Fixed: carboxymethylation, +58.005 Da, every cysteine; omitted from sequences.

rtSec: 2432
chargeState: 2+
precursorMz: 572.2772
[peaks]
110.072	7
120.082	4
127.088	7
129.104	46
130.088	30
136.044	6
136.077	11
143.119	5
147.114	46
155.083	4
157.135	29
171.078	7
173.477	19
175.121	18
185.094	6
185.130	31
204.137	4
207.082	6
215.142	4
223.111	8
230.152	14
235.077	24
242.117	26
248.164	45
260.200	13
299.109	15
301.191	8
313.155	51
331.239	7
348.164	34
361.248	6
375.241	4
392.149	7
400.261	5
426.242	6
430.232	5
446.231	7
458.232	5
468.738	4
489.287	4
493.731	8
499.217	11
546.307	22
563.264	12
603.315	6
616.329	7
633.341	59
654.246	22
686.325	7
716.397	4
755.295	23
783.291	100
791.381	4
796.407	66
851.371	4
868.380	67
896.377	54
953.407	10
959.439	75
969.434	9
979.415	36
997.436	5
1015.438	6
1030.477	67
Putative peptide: IAM[Dioxidation]YSGNSIR
Confidence: probable
Modifications: dioxidation on M3
Elemental formula: C47H78N14O17S
Calculated monoisotopic mass: 1142.5390 Da
Intensity explained: 33%
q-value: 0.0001
Neutral mass: 1142.540 Da
Residues whose order the peaks leave open: S8-I9
Matched peaks: y1+ = 175.121, y3+ = 375.241, y4+ = 489.287, y5+ = 546.307, y6+ = 633.341, y7+ = 796.407, y8+ = 959.439, y9+ = 1030.477, b2+ = 185.130, b3+ = 348.164, a2+ = 157.135, imm Y = 136.077

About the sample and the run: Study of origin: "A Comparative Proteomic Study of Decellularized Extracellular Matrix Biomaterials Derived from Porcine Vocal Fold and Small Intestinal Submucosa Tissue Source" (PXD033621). In terms of species, the sample is from Sus scrofa. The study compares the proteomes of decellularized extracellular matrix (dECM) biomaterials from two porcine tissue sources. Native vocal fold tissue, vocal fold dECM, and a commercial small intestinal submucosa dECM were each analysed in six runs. Experimental condition: material: small intestinal submucosa; treatment: decellularized (commercial). Digested with trypsin. Recorded on Orbitrap Fusion.